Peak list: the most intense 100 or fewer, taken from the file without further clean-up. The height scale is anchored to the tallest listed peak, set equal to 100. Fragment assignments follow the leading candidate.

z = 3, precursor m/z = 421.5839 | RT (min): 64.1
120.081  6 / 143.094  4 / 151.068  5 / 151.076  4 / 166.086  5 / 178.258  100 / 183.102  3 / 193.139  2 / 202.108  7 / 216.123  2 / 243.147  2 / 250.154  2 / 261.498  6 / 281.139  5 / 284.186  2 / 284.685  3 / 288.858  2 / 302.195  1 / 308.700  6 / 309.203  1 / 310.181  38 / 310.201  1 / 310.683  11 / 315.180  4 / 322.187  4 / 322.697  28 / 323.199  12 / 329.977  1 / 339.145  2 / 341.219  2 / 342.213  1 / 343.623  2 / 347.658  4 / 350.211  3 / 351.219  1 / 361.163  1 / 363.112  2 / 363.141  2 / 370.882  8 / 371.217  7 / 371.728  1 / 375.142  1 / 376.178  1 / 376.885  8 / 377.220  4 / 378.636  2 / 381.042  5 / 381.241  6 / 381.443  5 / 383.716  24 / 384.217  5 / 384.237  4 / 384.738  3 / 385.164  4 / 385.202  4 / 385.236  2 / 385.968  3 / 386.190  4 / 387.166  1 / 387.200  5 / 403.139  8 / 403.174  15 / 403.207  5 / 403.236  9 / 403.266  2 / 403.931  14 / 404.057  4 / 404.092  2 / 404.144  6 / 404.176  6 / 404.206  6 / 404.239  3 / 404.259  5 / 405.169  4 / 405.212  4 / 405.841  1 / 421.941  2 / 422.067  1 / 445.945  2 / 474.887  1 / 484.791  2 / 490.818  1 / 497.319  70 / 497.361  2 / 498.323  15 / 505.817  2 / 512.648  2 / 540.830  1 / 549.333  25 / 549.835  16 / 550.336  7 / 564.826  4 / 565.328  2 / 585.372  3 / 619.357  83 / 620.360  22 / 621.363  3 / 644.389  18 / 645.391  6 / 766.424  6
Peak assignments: [(166.086, "y(1)"), (619.357, "y(5)"), (310.181, "y(5)^2"), (766.424, "y(6)"), (383.716, "y(6)^2"), (384.237, "b(4)"), (497.319, "b(5)"), (644.389, "b(6)"), (322.697, "b(6)^2"), (505.817, "b(9)^2"), (549.333, "b(10)^2"), (120.081, "b(2)-NH3^2"), (341.219, "VAGI internal"), (310.683, "y(5)^2 M+1"), (323.199, "b(6)^2 M+1"), (384.217, "y(6)^2 M+1"), (498.323, "b(5) M+1"), (549.835, "b(10)^2 M+1"), (550.336, "b(10)^2 M+2"), (620.360, "y(5) M+1"), (621.363, "y(5) M+2"), (645.391, "b(6) M+1")]
Proposed peptide: RVAGIFPRLSF [99%]
Chemical formula: C60H95N17O13 | Precursor mass error: +0.3 ppm | Backbone bonds with an ion: 5 of 10 | Source protein: Putative lipid scramblase CLPTM1 (CLPTM1, O96005) | Location: 447-457 | Precursor neutral mass: 1261.730 Da

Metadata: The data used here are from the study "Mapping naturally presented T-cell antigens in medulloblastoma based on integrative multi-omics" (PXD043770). The sample is from Homo sapiens. Sample conditions: material: brain tumor tissue; clinical group: medulloblastoma; extract: HLA class I immunoprecipitation (W6/32). The analysis was done without digesting the sample with a protease. The fragmentation method was CID, and the measurements were made on Orbitrap Fusion Lumos.